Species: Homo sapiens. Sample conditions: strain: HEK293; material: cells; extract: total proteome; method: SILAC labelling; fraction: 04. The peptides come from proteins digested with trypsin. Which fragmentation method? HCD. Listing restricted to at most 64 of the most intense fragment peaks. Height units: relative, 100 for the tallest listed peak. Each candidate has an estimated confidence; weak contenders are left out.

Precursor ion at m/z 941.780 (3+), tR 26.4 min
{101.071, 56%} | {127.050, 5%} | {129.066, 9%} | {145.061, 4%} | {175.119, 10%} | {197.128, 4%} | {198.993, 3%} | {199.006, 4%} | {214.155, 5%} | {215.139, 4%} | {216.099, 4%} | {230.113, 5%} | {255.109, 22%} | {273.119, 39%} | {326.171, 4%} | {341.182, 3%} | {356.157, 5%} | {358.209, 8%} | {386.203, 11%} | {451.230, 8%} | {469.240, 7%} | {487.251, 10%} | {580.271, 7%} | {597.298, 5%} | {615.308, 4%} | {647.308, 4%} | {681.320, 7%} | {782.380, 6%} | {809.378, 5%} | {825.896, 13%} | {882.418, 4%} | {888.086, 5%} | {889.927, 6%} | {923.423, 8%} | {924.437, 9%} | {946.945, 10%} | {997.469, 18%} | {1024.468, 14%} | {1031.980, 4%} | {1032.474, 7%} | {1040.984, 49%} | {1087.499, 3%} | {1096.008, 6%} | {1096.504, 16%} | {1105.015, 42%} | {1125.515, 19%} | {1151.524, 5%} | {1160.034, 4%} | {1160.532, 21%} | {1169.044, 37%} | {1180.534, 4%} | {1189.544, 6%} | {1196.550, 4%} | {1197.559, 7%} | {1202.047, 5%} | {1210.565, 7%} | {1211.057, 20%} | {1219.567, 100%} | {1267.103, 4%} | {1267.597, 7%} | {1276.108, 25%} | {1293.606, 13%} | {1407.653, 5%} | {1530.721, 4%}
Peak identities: y1 = 175.12 | y3 = 451.23 | y4 = 580.27 | y5 = 681.32 | y6 = 809.38 | y7 = 923.42 | y8 = 1024.47 | y9 = 1125.52 | y10 = 1196.55 | y11 = 1293.61 | y11++ = 647.31 | y12 = 1407.65 | y13++ = 782.38 | y14++ = 825.90 | y15++ = 889.93 | y16++ = 946.95 | y17++ = 997.47 | y18++ = 1040.98 | y19++ = 1105.02 | y20++ = 1169.04 | y21++ = 1219.57 | y22++ = 1276.11 | b2 = 145.06 | b3 = 273.12 | b4 = 386.20 | b5 = 487.25 | b6 = 615.31 | b14 = 1530.72 | y18-H2O++ = 1031.98 | y18-NH3++ = 1032.47 | y19-H2O++ = 1096.01 | y19-NH3++ = 1096.50 | y20-H2O++ = 1160.03 | y20-NH3++ = 1160.53 | y21-H2O++ = 1210.57 | y21-NH3++ = 1211.06 | y22-H2O++ = 1267.10 | y22-NH3++ = 1267.60 | b2-H2O = 127.05 | b3-H2O = 255.11 | b5-H2O = 469.24 | b6-H2O = 597.30 | a4 = 358.21 | int IT-H2O = 197.13 | int IT = 215.14 | int SQ = 216.10 | int TQ = 230.11 | imm. Q = 101.07
Rank 1: GSQITQQSTNQSRNPATTNQTEFER (prob. 99%)
Modified residues: none
Calculated monoisotopic mass: 2822.3179 Da
Explained intensity: 90%
Bonds covered: 22 of 24
Neutral mass: 2822.318 Da
Stretches of unproven order: G1-S2, F23-E24